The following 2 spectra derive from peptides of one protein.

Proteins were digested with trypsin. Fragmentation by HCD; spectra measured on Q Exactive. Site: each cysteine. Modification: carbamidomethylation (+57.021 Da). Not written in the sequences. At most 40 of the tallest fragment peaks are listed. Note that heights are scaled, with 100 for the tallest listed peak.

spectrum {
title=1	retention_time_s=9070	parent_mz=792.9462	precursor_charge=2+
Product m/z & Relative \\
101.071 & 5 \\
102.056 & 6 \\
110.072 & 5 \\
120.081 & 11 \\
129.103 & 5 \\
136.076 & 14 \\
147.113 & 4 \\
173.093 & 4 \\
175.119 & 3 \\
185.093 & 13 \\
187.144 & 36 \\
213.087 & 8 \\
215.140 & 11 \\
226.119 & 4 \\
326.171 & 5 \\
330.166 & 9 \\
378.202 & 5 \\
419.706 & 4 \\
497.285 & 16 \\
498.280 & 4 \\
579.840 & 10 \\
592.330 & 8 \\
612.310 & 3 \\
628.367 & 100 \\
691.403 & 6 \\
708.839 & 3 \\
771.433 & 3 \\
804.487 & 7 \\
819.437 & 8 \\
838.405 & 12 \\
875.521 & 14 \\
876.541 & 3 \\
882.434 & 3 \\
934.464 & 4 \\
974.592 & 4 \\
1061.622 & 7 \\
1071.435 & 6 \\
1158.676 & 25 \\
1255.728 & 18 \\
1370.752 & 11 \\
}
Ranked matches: {"TIDPPSVALVTLGSSK": "99%"}
Matched peaks: 147.113: y1; 378.202: y4; 592.330: y6; 691.403: y7; 804.487: y8; 875.521: y9; 974.592: y10; 1061.622: y11; 1158.676: y12; 579.840: y12^2; 1255.728: y13; 628.367: y13^2; 1370.752: y14; 215.140: b2; 330.166: b3; 129.103: y1-H2O; 187.144: a2; 185.093: internal PS; 213.087: internal DP; 326.171: internal IDP

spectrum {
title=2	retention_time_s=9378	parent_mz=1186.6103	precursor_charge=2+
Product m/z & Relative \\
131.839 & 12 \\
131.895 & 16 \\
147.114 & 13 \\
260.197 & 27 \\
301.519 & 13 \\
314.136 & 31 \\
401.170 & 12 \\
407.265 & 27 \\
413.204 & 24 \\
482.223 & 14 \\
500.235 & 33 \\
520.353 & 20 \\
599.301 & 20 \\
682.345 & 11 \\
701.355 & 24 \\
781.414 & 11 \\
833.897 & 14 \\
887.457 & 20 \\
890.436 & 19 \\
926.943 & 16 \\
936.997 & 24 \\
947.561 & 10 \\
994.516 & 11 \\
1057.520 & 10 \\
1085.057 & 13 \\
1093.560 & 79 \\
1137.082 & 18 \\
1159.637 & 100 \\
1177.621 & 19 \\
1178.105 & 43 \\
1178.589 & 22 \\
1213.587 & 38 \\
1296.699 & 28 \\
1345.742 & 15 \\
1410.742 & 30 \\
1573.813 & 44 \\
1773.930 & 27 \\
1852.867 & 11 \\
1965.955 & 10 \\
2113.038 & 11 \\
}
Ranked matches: {"VSPTDVSIYNHPDVQAELFIK": "99%"}
Matched peaks: 147.114: y1; 260.197: y2; 407.265: y3; 520.353: y4; 947.561: y8; 1159.637: y10; 1296.699: y11; 1410.742: y12; 1573.813: y13; 1773.930: y15; 887.457: y15^2; 936.997: y16^2; 994.516: y17^2; 1093.560: y19^2; 1137.082: y20^2; 500.235: b5; 599.301: b6; 1213.587: b11; 1852.867: b17; 926.943: b17^2; 1965.955: b18; 2113.038: b19; 1085.057: y19-NH3^2; 482.223: b5-H2O; 781.414: b8-H2O; 1177.621: precursor-H2O^2; 1178.105: precursor-NH3^2; 314.136: internal PTD; 401.170: internal SPTD; 413.204: internal PTDV

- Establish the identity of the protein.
  Nucleoporin 210 (NUP210, A0A8V1A6M1, Gallus gallus).